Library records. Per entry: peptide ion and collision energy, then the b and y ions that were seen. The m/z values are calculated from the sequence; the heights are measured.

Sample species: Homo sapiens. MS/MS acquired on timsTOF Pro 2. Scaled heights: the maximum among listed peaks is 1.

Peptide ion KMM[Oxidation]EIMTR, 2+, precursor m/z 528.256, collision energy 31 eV
260.143=1.00 [b2];
520.291=0.43 [y4];
649.305=0.37 [b5];
649.334=0.34 [y5];
780.345=0.22 [b6];
796.369=0.37 [y6];
927.410=0.38 [y7]

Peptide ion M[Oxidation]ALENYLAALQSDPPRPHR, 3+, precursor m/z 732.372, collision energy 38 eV
219.080=0.15 [b2];
332.164=1.00 [b3];
380.222=0.49 [y6 2+];
409.231=0.24 [y3];
461.206=0.18 [b4];
481.252=0.30 [y8 2+];
545.281=0.40 [y9 2+];
575.249=0.23 [b5];
601.823=0.35 [y10 2+];
637.342=0.33 [y11 2+];
672.860=0.40 [y12 2+];
729.402=0.39 [y13 2+];
738.313=0.13 [b6];
759.437=0.30 [y6];
851.397=0.29 [b7];
867.955=0.28 [y15 2+];
922.434=0.12 [b8];
932.477=0.67 [y16 2+];
989.019=0.38 [y17 2+];
993.471=0.11 [b9];
1024.537=0.31 [y18 2+];
1106.555=0.28 [b10];
1273.676=0.17 [y11];
1344.713=0.15 [y12]

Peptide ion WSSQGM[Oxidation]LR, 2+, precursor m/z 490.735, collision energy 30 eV
274.119=0.46 [b2];
361.151=0.42 [b3];
435.238=0.28 [y3];
492.260=0.48 [y4];
620.318=0.40 [y5];
707.350=0.46 [y6];
794.383=1.00 [y7]

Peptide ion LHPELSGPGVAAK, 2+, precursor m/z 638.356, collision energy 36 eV
251.150=0.49 [b2];
477.246=0.25 [b4];
542.330=0.64 [y6];
599.351=0.52 [y7];
686.383=0.49 [y8];
799.467=0.34 [y9];
888.457=0.29 [b9];
928.510=0.32 [y10];
987.526=0.32 [b10];
1025.563=1.00 [y11];
1129.600=0.14 [b12]

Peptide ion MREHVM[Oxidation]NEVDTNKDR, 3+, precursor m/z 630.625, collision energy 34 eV
424.217=0.69 [y7 2+];
522.224=0.70 [b8 2+];
554.250=0.95 [b4];
619.278=1.00 [y10 2+];
633.331=0.98 [y5];
653.319=0.49 [b5];
748.358=0.81 [y6];
847.427=0.68 [y7];
976.469=0.39 [y8];
1043.440=0.41 [b8]

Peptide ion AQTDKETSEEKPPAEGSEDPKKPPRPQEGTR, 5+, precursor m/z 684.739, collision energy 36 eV
519.278=0.49 [y9 2+];
544.273=0.52 [b5];
583.325=0.60 [y10 2+];
672.818=0.63 [b12 2+];
673.315=0.36 [b6];
687.342=0.45 [y6];
695.899=0.69 [y12 2+];
753.413=0.68 [y13 2+];
774.363=0.37 [b7];
861.395=0.31 [b8];
889.961=1.00 [y16 2+];
954.482=0.85 [y17 2+];
990.437=0.52 [b9];
1015.445=0.46 [b19 2+];
1038.527=0.65 [y19 2+];
1119.480=0.33 [b10];
1247.575=0.33 [b11]